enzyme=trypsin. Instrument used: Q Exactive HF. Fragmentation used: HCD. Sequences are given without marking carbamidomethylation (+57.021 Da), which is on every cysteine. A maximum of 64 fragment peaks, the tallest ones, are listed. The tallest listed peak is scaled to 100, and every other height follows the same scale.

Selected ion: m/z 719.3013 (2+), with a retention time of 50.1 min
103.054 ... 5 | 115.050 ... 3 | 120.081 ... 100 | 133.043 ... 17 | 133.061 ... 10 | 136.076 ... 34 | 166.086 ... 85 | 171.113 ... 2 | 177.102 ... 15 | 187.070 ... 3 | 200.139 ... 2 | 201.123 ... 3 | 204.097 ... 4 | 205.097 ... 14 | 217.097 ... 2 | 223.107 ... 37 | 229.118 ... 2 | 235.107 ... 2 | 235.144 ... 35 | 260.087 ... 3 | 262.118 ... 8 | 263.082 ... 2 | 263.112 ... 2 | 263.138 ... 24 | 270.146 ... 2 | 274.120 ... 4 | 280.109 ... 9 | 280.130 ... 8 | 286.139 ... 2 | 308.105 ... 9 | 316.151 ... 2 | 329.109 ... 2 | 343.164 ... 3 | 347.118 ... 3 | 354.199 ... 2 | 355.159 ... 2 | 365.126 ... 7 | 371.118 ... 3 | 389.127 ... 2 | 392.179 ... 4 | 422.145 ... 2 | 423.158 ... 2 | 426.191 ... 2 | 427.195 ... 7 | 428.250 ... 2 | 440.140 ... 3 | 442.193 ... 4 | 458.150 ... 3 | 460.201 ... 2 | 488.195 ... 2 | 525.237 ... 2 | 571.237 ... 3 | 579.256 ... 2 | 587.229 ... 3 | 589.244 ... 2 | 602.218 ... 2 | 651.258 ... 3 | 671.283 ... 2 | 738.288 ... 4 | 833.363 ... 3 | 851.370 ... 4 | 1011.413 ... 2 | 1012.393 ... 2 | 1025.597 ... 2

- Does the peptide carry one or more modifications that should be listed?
  No modification to report.

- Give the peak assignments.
  166.086 y1 +F, 223.107 y2 +G, 280.130 y3 +G, 427.195 y4 +F, 587.229 y5 +C, 263.138 b2 +YV, 392.179 b3 +E, 651.258 b6 +SGD, 738.288 b7 +S, 851.370 b8 +L, 1011.413 b9 +C, 205.097 y2-18, 262.118 y3-18, 833.363 b8-18, 235.144 a2, 115.050 internal-GG, 201.123 internal-SL, 229.118 internal-VE, 260.087 internal-SGD, 274.120 internal-LC, 280.109 internal-CF-28, 308.105 internal-CF, 316.151 internal-VES, 347.118 internal-SGDS, 365.126 internal-CFG, 389.127 internal-ESGD, 422.145 internal-CFGG, 120.081 imm. F, 133.043 imm. C(cam), 136.076 imm. Y

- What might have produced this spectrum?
  YVESGDSLCFGGF
Confidence: confident

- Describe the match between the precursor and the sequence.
  The error is -2.6 ppm, given a calculated m/z of 719.3032.

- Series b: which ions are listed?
  b2, b3, b6, b7, b8 and b9.